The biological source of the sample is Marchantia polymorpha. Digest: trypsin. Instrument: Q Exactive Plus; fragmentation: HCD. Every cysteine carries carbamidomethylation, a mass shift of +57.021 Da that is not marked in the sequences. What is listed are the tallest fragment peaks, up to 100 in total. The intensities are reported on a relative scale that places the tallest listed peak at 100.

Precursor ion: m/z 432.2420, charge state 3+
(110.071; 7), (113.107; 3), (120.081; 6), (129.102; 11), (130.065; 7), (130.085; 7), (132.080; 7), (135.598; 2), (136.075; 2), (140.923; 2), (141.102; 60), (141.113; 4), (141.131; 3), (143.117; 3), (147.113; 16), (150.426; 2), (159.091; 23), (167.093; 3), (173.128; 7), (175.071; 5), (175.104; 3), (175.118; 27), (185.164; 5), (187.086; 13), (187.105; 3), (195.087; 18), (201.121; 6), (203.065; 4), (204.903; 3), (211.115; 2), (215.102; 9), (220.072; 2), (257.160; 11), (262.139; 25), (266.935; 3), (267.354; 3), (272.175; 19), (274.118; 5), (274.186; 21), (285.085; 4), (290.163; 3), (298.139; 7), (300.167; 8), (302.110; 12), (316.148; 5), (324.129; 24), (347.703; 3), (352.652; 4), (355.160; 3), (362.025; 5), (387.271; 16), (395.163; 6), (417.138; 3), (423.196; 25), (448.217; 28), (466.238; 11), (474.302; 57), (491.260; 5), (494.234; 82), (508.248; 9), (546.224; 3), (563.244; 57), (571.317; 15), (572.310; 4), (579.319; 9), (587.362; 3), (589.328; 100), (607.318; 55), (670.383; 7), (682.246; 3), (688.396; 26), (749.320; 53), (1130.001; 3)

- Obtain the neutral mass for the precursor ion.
  Neutral mass: 1293.704 Da; formula: (m/z − 1.00728) × 3.

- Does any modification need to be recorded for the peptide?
  No, none.

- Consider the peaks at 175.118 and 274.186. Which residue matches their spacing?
  The gap is 99.068, which matches valine (V), residue mass 99.068.

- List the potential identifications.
  #1 GHEVAIVDSLVR, 0.99

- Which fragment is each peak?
  175.118: y1 +R; 274.186: y2 +V; 387.271: y3 +L; 474.302: y4 +S; 589.328: y5 +D; 688.396: y6 +V; 195.087: b2 +GH; 324.129: b3 +E; 423.196: b4 +V; 494.234: b5 +A; 607.318: b6 +I; 257.160: y2-17; 571.317: y5-18; 670.383: y6-18; 167.093: a2; 466.238: a5; 579.319: a6; 173.128: int(SL-28); 175.071: int(DS-28); 187.105: int(VD-28); 201.121: int(SL); 203.065: int(DS); 215.102: int(VD); 298.139: int(DSL-18); 316.148: int(DSL); 110.071: imm(H)